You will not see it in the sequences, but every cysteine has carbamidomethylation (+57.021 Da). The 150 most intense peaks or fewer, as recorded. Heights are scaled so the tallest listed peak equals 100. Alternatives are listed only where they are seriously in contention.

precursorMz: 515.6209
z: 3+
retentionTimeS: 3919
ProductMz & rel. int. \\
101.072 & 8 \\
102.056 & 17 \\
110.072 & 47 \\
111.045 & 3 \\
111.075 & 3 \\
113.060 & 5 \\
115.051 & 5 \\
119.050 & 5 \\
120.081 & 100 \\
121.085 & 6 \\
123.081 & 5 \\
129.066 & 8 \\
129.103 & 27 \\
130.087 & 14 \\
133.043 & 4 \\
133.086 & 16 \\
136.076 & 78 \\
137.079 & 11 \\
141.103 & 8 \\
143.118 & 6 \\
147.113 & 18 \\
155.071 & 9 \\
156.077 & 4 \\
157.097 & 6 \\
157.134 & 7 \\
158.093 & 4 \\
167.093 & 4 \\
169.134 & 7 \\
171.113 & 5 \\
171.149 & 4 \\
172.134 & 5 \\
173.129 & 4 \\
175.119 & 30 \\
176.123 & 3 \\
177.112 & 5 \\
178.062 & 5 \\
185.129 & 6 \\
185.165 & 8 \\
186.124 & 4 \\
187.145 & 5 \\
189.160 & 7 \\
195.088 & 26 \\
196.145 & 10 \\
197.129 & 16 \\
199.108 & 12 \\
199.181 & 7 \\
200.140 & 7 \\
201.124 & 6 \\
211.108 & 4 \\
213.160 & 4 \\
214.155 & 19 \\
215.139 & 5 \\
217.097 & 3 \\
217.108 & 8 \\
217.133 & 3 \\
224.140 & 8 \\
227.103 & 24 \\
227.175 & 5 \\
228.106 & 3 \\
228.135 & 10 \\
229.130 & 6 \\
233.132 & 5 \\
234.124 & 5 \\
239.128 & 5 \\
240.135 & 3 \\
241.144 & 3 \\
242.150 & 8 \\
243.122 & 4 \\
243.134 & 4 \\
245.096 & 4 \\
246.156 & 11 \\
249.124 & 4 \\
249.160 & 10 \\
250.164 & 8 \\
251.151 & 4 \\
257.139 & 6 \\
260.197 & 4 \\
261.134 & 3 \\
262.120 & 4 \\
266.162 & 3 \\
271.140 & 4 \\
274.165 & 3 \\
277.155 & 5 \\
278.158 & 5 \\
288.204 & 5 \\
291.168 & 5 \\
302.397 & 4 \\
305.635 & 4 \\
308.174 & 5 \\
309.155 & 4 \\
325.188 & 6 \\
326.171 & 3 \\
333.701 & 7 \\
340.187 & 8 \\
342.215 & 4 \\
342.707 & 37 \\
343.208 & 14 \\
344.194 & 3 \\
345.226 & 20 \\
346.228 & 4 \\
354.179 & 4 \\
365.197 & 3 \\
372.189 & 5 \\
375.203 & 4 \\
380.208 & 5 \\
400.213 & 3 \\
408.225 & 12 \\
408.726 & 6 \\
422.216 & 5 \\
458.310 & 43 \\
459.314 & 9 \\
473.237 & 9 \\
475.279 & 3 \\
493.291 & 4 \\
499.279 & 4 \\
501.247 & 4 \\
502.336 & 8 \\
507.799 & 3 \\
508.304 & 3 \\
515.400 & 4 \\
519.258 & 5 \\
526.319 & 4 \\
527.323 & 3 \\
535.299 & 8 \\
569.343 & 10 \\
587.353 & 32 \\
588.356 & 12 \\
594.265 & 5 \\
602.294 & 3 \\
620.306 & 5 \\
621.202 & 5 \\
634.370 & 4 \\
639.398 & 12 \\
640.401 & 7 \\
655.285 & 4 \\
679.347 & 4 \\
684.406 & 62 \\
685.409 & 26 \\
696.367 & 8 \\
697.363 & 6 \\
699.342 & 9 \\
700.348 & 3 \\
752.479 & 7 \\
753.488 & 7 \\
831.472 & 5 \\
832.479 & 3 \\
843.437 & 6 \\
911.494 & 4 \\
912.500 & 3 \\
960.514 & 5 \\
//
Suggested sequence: QITK[GG]EFPELVAR (confidence 0.99)
Modified residues: a diglycine remnant of ubiquitin on K4
Calculated mass: 1543.8358 Da
Error: +3.3 ppm
Share of listed intensity explained: 41%
Source protein: Protein ecdysoneless homolog (ECD, O95905)
Protein positions: 97-108
Precursor neutral mass: 1543.841 Da
Order not shown by the fragments: Q1-I2, T3-K4
Fragment annotation: 101.072: a1, 102.056: E immonium, 120.081: F immonium, 121.085: F immonium isotope, 158.093: y1-NH3, 175.119: y1, 176.123: y1 isotope, 214.155: a2, 224.140: b2-H2O, 229.130: y2-NH3, 242.150: b2, 246.156: y2, 325.188: b3-H2O, 326.171: b3-NH3, 333.701: y6-H2O^2+, 340.187: internal PEL, 342.707: y6^2+, 343.208: y6^2+ isotope, 345.226: y3, 346.228: y3 isotope, 458.310: y4, 459.314: y4 isotope, 473.237: internal TK[GG]E, 501.247: internal K[GG]EF-H2O, 519.258: internal K[GG]EF, 569.343: y5-H2O, 587.353: y5, 588.356: y5 isotope, 620.306: internal TK[GG]EF, 684.406: y6, 685.409: y6 isotope, 696.367: b5-H2O, 831.472: y7, 832.479: y7 isotope, 843.437: b6-H2O, 960.514: y8

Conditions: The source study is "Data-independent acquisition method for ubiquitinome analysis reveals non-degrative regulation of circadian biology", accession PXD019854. The sample analysed here came from Homo sapiens. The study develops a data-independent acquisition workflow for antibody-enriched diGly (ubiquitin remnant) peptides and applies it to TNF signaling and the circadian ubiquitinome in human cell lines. The sample: strain: U2OS; material: cells; treatment: MG132 (proteasome inhibitor); dose: 10 µM; time: 4 h; medium: DMEM with 10% fetal bovine serum; extract: diGly (K-ε-GG) antibody enrichment; fraction: pool P2. The peptides result from digestion with trypsin. The peptide ions were fragmented by HCD; the mass spectrometer was Q Exactive.